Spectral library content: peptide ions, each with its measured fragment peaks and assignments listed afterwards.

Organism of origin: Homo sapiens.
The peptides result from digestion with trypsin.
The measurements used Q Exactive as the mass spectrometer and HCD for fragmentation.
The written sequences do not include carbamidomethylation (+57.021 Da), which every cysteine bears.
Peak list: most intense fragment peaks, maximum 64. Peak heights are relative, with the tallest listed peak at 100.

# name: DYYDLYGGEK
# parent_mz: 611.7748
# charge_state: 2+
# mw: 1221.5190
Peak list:
86.097;100 L/I immonium
87.057;12
101.072;11
102.056;9 E immonium
110.073;22
120.082;16
129.104;37 y(1)-H2O
130.088;8 y(1)-NH3
136.077;48 Y immonium
143.120;7
147.115;17 y(1)
156.079;9
159.079;6
169.063;7
171.115;8
173.130;11
175.121;23
180.104;18
186.091;14
187.148;8
201.127;11
211.832;6
212.105;9
213.090;7
215.143;7
226.122;7
231.101;9
239.101;8
243.144;6
244.097;6 int(GGE)
251.105;75 a(2)
273.124;6
279.098;15 b(2)
312.166;6
315.136;9
327.142;6
345.225;7
355.073;25
356.074;31
371.210;7
383.200;6
390.204;15 y(4)
553.271;14 y(5)
575.317;16
602.328;8
602.810;6
634.259;12
647.359;6
666.363;13 y(6)
674.393;14
729.370;6
752.423;6
781.379;24 y(7)
794.416;14
795.431;6
802.444;13
878.442;7
944.449;28 y(8)
949.518;6
977.511;6
978.520;7
979.532;9
1033.490;10
1132.547;6
Match confidence: almost certain, 99%

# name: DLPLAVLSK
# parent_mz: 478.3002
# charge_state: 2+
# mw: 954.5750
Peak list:
70.066;23 P immonium
70.762;2
72.082;10 V immonium
73.065;2
74.061;3
79.447;2
84.045;3
84.082;9 K-NH3 immonium
86.097;100 L/I immonium
86.108;2
88.040;2 a(1)
97.318;2
101.072;3
102.057;3
104.054;8
110.073;3
118.818;2
120.082;11
127.052;17
129.104;11 y(1)-H2O
130.087;8 y(1)-NH3
136.079;2
145.062;10
147.116;16 y(1)
169.135;6
173.057;10
175.119;2
183.118;3
183.150;11 int(LP-CO)
201.126;41 a(2)
211.148;6 int(LP)
212.139;4
217.140;7
229.122;7 b(2)
233.169;3
234.141;2 y(2)
240.138;4
245.135;4
260.150;3
261.163;7
278.157;19
279.121;7
282.185;5 int(PLA)
286.141;8
300.955;2
323.177;6
347.235;2 y(3)
353.257;2
364.244;24 y(7)++
381.251;3
385.110;2
391.244;9
392.204;13
393.201;2
421.769;4
446.300;3 y(4)
517.339;10 y(5)
538.312;19
630.428;6 y(6)
632.383;3
669.357;20
671.346;2
727.485;10 y(7)
782.431;6
Match confidence: almost certain, 99%

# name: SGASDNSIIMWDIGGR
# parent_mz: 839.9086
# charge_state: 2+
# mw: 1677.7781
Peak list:
120.082;14
129.104;21
136.077;8
145.063;11 b(2)
147.115;15
159.096;8 W immonium
175.122;11 y(1)
199.184;7
201.126;11
216.100;16 b(3)
217.139;10
229.121;10
233.132;12
244.170;24
261.132;7
289.165;19 y(3)
341.222;100
374.239;7
390.178;16
400.153;7 b(5)-H2O
401.221;6
402.250;26 y(4)
418.162;8 b(5)
503.255;11
517.277;24 y(5)
518.270;6
584.200;14
602.225;7
669.305;7
686.344;12
687.325;8
697.293;7
703.360;29 y(6)
714.307;9 b(8)-H2O
715.312;9
726.427;18
732.354;7 y(13)++
785.418;12
786.409;6
822.382;10
834.403;58 y(7)
914.469;9
938.535;9
947.488;80 y(8)
951.413;8
1051.639;8
1060.574;27 y(9)
1061.563;15
1062.551;8
1064.501;17
1127.564;12
1128.520;6
1132.529;9
1133.548;6
1145.595;9
1147.602;23 y(10)
1148.590;13
1177.584;9
1207.689;10
1261.633;25
1262.618;15
1290.657;6
1376.692;10
1377.643;7
Match confidence: almost certain, 99%

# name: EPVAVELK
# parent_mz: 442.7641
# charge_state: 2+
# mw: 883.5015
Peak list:
70.030;7
70.066;30 P immonium
70.074;3
72.072;3
72.082;100 V immonium
72.091;3
84.046;6 E-H2O immonium
84.081;7 K-NH3 immonium
86.097;44 L/I immonium
88.041;3
102.056;4 a(1)
110.073;3
115.051;3
120.084;3
129.104;24 y(1)-H2O
130.088;7 y(1)-NH3
131.120;3
143.120;11 int(VA-CO)
147.115;21 y(1)
169.136;5 int(PV-CO)
171.115;15 int(VA)
175.122;7
181.099;29
185.059;5
185.166;10
197.131;5 int(PV)
199.110;4 a(2)
209.094;42 b(2)-H2O
212.077;3
212.121;3
213.164;4
215.143;4
229.122;6 int(VE)
230.079;8
230.154;4
242.191;4
244.170;11
260.199;30 y(2)
280.170;19
298.146;3
300.160;12 int(AVE)
308.165;11 b(3)-H2O
342.213;6
351.209;8
364.220;3
371.233;24 y(3)-H2O
378.242;6 y(7)++
379.205;15 b(4)-H2O
389.243;20 y(3)
399.228;3 int(VAVE)
413.245;4 int(AVEL)
428.277;6
450.275;3
456.299;14
483.304;3
483.801;7
488.313;21 y(4)
559.352;45 y(5)
603.350;5
644.387;5
658.419;22 y(6)
672.372;4
685.438;4
855.548;3
Match confidence: almost certain, 99%